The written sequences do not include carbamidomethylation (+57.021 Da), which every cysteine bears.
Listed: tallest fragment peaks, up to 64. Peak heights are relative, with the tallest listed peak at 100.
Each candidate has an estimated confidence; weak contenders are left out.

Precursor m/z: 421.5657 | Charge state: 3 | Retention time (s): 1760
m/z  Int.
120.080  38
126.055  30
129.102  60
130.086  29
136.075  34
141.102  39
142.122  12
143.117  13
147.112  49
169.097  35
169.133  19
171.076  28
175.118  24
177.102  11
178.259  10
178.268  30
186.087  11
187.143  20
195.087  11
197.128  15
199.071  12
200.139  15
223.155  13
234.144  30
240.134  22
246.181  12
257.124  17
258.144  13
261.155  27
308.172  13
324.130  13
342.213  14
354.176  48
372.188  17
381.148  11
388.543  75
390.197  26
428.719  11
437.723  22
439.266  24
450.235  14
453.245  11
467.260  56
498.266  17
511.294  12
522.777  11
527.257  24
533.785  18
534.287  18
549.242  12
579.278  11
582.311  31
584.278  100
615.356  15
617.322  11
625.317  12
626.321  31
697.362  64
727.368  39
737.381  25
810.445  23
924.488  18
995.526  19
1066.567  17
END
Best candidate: VPAANILGHENK [very strong, 99%]
Modified residues: none; Precursor mass error: -2.1 ppm; Protein match: Isovaleryl-CoA dehydrogenase, mitochondrial (IVD, A0A096NTG2); Residues: 263-274; Measured neutral mass: 1261.675 Da
Marked peaks:
y5: 584.278
y11+++: 388.543
y6: 697.362
y1-H2O: 129.102
int. PAANI: 467.260
y1: 147.112
int. PAAN: 354.176
y11++: 582.311
y1-NH3: 130.086
y2: 261.155
y3: 390.197
y4: 527.257
y7: 810.445
int. PAA: 240.134
a2: 169.133
y9: 995.526
y10++ isotope: 534.287
y10++: 533.785
y8: 924.488
int. AAN: 257.124
y3-H2O: 372.188
y9++: 498.266
y10: 1066.567
b2: 197.128
int. GHE: 324.130
int. LGH: 308.172
int. HEN: 381.148
b5: 453.245

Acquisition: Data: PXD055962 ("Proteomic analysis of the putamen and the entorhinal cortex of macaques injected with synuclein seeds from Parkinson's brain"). Baboons were injected in the striatum with small or large alpha-synuclein proteopathic seeds purified from Parkinson's disease brains to study prion-like spreading in primates. Proteomics of the putamen (local) and entorhinal cortex (distant) was performed to assess temporal and spatial responses to seed injection. Recorded for this sample: organism: Papio (baboon). The protease here was trypsin. These are HCD spectra acquired on Orbitrap Fusion Lumos.